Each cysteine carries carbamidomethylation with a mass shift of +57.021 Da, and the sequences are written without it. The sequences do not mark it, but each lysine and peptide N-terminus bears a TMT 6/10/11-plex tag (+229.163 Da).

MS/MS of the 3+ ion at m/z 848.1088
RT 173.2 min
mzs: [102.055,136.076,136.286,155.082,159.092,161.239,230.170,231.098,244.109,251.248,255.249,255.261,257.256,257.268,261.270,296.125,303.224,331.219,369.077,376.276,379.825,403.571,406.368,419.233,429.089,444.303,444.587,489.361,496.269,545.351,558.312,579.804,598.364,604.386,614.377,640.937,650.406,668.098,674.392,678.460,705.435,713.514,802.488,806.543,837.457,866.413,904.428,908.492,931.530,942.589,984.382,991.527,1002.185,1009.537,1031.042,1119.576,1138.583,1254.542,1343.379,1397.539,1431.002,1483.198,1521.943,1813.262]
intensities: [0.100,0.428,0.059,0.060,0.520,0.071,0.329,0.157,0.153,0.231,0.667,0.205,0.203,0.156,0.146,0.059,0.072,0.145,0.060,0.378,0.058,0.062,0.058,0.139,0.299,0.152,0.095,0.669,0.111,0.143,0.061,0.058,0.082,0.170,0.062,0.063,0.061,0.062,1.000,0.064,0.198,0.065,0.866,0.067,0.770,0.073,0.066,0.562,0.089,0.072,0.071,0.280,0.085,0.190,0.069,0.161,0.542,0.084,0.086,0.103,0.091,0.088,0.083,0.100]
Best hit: TITEYATEVWGMEPTDLK [confident]
Modified residues: only the fixed ones; Elemental formula: C109[13C]8H182N22[15N]2O36S; Backbone bonds with an ion: 14 of 17; Protein match: Alpha-1,4 glucan phosphorylase (A0A3Q2CIL7); Position in protein: 860-877; Organism: Cyprinodon variegatus; Residues whose order the peaks leave open: V9-M12
Peak labels:
376.276 → y1
489.361 → y2
604.386 → y3
705.435 → y4
802.488 → y5
931.530 → y6
331.219 → b1
444.303 → b2
545.351 → b3
674.392 → b4
837.457 → b5
908.492 → b6
1009.537 → b7
1138.583 → b8
991.527 → b7-H2O
303.224 → a1
231.098 → internal TE
244.109 → internal WG
102.055 → imm E
136.076 → imm Y
159.092 → imm W
230.170 → whole tag

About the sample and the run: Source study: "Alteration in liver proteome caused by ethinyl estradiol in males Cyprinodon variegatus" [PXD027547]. The analysed material came from Cyprinodon variegatus. Recorded for this sample: run type: fraction series; material: liver; sex: male; TMT mix: 5 ethinyl estradiol 100 ng/L pools and 5 solvent control (DMSO) pools; time: 7 days exposure. The protease here was trypsin. Source instrument: LTQ Orbitrap Elite.